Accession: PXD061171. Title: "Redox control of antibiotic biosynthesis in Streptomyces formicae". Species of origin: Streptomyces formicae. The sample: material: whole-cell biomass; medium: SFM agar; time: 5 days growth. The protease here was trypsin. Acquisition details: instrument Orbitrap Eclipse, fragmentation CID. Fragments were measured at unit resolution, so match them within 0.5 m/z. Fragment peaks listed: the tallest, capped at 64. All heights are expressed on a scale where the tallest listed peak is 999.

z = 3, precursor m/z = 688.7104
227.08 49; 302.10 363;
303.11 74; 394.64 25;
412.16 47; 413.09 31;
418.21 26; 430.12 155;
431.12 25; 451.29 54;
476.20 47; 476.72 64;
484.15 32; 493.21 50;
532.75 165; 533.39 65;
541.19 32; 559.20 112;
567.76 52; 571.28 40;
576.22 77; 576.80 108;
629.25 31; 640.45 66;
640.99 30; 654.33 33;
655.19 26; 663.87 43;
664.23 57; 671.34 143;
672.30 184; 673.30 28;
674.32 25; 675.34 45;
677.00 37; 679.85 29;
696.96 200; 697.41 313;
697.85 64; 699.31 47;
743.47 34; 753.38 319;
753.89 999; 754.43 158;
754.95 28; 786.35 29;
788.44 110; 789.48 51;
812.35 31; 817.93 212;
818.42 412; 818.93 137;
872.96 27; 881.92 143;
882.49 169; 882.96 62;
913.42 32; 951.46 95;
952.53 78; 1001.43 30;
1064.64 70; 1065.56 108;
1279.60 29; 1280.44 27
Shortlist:
1. (tmtpro)-LGEALYISQLIEQPEG	0.99
Mods: a TMTpro tag on the N-terminus
Intensity explained: 56%
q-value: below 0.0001
From protein: Bacterioferritin (KY5_2097, A0A291Q6J8)
Location: 144-159
Precursor neutral mass: 2063.109 Da
Stretches of unproven order: G2-A4, P14-G16
Labelled peaks:
227.08 49 [unknown]; 302.10 363 [y3];
303.11 74 [unknown]; 394.64 25 [unknown];
412.16 47 [y4-H2O]; 413.09 31 [unknown];
418.21 26 [b1]; 430.12 155 [y4];
431.12 25 [y4 M+1]; 451.29 54 [unknown];
476.20 47 [unknown]; 476.72 64 [unknown];
484.15 32 [unknown]; 493.21 50 [unknown];
532.75 165 [b7++]; 533.39 65 [unknown];
541.19 32 [y5-H2O]; 559.20 112 [y5];
567.76 52 [unknown]; 571.28 40 [unknown];
576.22 77 [unknown]; 576.80 108 [b8++];
629.25 31 [unknown]; 640.45 66 [b9++];
640.99 30 [unknown]; 654.33 33 [y6-H2O];
655.19 26 [unknown]; 663.87 43 [unknown];
664.23 57 [unknown]; 671.34 143 [unknown];
672.30 184 [y6]; 673.30 28 [y6 M+1];
674.32 25 [unknown]; 675.34 45 [b4];
677.00 37 [unknown]; 679.85 29 [unknown];
696.96 200 [b10++]; 697.41 313 [unknown];
697.85 64 [unknown]; 699.31 47 [unknown];
743.47 34 [unknown]; 753.38 319 [unknown];
753.89 999 [b11++]; 754.43 158 [unknown];
754.95 28 [unknown]; 786.35 29 [unknown];
788.44 110 [b5]; 789.48 51 [b5 M+1];
812.35 31 [unknown]; 817.93 212 [unknown];
818.42 412 [b12++]; 818.93 137 [unknown];
872.96 27 [b13-H2O++]; 881.92 143 [unknown];
882.49 169 [b13++]; 882.96 62 [unknown];
913.42 32 [y8]; 951.46 95 [b6];
952.53 78 [unknown]; 1001.43 30 [unknown];
1064.64 70 [b7]; 1065.56 108 [unknown];
1279.60 29 [b9]; 1280.44 27 [b9 M+1]